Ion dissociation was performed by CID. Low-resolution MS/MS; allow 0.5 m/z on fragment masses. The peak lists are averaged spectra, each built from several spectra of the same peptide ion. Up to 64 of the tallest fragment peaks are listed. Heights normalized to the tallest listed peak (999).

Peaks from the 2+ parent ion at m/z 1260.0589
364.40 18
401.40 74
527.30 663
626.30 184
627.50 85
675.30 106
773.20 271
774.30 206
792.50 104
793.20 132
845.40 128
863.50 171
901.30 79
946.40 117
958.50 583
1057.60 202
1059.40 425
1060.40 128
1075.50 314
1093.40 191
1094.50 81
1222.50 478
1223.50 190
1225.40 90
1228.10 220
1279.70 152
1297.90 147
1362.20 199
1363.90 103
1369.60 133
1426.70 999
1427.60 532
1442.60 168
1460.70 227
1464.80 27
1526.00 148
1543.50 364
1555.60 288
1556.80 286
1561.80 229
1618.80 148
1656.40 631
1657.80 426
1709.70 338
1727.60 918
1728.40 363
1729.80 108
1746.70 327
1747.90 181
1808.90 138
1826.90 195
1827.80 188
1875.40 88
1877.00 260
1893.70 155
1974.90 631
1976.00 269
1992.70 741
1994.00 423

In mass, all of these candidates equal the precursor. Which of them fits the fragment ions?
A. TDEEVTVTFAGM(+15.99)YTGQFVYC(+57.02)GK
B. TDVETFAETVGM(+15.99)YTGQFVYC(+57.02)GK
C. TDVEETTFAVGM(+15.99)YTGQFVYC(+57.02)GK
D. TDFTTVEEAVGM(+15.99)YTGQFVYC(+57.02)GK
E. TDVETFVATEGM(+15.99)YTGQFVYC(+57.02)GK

E, which is TDVETFVATEGM(+15.99)YTGQFVYC(+57.02)GK.

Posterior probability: 0.99
Peak assignments:
364.40  y3
527.30  y4
626.30  y5
675.30  b6-H2O
773.20  y6
792.50  b7
845.40  b8-H2O
863.50  b8
901.30  y7
946.40  b9-H2O
958.50  y8
1059.40  y9
1060.40  y9 iso1
1075.50  b10-H2O
1093.40  b10
1094.50  b10 iso1
1222.50  y10
1223.50  y10 iso1
1369.60  y11
1426.70  y12
1427.60  y12 iso1
1442.60  b13-H2O
1460.70  b13
1543.50  b14-H2O
1555.60  y13
1561.80  b14
1618.80  b15
1656.40  y14
1727.60  y15
1728.40  y15 iso1
1729.80  b16-NH3
1746.70  b16
1826.90  y16
1827.80  y16 iso1
1893.70  b17
1974.90  b18-H2O
1976.00  b18-H2O iso1
1992.70  b18